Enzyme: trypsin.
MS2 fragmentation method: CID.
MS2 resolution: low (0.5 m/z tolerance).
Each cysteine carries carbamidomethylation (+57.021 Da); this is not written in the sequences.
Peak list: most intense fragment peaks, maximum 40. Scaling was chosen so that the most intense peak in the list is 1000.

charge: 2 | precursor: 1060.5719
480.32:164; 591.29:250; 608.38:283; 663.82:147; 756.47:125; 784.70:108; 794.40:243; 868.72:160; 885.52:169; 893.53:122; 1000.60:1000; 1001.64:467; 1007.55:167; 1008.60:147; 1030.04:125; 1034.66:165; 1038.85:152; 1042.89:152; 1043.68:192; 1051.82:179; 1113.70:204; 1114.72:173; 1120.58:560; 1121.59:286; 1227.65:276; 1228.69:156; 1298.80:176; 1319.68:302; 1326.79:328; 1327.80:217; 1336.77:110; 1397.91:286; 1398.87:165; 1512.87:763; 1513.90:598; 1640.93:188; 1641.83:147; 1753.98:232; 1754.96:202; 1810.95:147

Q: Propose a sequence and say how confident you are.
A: RGISGVTLTDINVADQLGYK
Certainty: 0.99

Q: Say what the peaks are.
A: 480.32 y4, 608.38 y5, 794.40 y7, 893.53 y8, 1007.55 y9, 1120.58 y10, 1336.77 y12, 784.70 b8, 885.52 b9, 1000.60 b10, 1113.70 b11, 1227.65 b12, 1326.79 b13, 1397.91 b14, 1512.87 b15, 1640.93 b16, 1753.98 b17, 1810.95 b18, 591.29 y5-NH3, 1319.68 y12-NH3, 756.47 a8, 1298.80 a13, 1051.82 precursor-H2O²⁺, 1001.64 b10 M+1, 1114.72 b11 M+1, 1121.59 y10 M+1, 1228.69 b12 M+1, 1327.80 b13 M+1, 1398.87 b14 M+1, 1513.90 b15 M+1, 1641.83 b16 M+1, 1754.96 b17 M+1

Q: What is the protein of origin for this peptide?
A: Homoserine dehydrogenase (metL, A0A0H3K8E1), residues 226 to 245.

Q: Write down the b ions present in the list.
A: b8, b9, b10, b11, b12, b13, b14, b15, b16, b17 and b18.